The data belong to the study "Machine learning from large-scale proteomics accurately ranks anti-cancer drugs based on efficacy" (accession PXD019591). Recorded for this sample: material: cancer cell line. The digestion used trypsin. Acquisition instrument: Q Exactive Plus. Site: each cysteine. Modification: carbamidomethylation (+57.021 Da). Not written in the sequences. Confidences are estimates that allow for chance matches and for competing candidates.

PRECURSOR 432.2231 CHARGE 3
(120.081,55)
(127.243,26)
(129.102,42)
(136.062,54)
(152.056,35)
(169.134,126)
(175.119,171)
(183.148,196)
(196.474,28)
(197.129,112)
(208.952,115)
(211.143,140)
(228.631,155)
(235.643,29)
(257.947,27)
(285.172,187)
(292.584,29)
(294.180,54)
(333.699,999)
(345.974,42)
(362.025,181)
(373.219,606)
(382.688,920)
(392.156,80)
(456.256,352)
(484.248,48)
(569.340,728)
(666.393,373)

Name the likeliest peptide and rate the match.
KKY(ph)EPPVPTR (0.99)

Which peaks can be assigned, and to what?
{"b2++": 129.102, "int. PV-CO": 169.134, "y1": 175.119, "int. PV": 197.129, "y5++": 285.172, "int. PPV": 294.180, "y6++": 333.699, "y3": 373.219, "y5": 569.340, "y6": 666.393}

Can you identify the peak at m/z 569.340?
At m/z 569.340: y5, corresponding to the last 5 residues (PVPTR), charge 1+.

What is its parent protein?
26S proteasome regulatory subunit 4 (PSMC1, P62191), residues 23 to 32.

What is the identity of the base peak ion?
m/z 333.699 = y6++; the last 6 residues (PPVPTR), charge 2+.